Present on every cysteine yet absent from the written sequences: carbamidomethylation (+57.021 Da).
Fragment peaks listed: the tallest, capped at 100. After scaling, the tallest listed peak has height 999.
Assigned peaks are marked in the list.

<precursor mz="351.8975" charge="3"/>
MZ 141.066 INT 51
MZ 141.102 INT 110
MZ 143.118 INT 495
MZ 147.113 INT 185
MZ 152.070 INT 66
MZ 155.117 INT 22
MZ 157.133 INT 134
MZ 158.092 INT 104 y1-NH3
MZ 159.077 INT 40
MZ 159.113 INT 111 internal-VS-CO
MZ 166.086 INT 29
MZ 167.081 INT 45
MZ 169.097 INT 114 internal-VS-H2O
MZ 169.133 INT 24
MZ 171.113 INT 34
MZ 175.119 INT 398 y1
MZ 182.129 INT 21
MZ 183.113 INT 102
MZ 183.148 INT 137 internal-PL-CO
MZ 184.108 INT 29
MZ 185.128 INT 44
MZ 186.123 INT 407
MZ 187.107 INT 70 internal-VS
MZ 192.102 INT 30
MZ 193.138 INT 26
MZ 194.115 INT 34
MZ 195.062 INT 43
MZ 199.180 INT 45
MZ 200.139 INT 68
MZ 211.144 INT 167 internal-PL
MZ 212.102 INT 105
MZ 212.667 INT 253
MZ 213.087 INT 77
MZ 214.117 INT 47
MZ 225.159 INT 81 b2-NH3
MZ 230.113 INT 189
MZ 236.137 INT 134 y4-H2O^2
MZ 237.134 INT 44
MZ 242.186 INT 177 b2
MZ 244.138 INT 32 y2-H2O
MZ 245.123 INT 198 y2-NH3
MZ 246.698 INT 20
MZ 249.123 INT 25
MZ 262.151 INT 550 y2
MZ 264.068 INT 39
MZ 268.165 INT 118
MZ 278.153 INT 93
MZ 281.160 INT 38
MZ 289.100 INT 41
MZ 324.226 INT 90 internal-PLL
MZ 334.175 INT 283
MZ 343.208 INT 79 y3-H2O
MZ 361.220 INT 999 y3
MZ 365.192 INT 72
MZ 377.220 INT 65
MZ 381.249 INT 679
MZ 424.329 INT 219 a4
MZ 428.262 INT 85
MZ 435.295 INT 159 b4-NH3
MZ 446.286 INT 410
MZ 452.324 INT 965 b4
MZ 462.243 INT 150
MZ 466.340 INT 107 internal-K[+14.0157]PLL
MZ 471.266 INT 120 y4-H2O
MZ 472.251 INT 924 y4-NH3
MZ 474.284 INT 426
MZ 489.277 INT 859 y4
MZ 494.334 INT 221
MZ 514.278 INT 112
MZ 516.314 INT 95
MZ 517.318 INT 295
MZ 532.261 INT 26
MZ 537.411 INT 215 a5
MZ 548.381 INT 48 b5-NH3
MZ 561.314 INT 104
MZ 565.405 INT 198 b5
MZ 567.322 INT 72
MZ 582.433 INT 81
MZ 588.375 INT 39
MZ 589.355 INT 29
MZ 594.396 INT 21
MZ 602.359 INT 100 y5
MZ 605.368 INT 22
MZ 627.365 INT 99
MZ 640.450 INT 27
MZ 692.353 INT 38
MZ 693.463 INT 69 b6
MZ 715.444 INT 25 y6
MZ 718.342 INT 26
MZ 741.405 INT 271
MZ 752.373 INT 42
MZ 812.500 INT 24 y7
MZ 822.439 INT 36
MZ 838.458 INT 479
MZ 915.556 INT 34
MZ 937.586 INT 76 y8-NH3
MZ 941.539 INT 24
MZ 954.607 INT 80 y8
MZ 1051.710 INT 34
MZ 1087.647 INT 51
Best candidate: VK[+14.0157]PLLQVSR [fairly confident]
Modified residues: methylation on K2; Monoisotopic mass: 1052.6706 Da; Explained intensity: 50%; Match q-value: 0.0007; Source protein: Myosin-9 (MYH9, P35579); Organism: Homo sapiens; Order not shown by the fragments: none

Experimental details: organism=Homo sapiens. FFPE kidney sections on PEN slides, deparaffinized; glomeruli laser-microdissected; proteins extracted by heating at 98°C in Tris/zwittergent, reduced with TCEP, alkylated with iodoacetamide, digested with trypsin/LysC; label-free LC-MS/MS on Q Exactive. Sample conditions: material: kidney glomeruli (laser-microdissected, FFPE biopsy); clinical group: membranous nephropathy. Peptides were generated by digestion with trypsin. Acquisition was done on Q Exactive.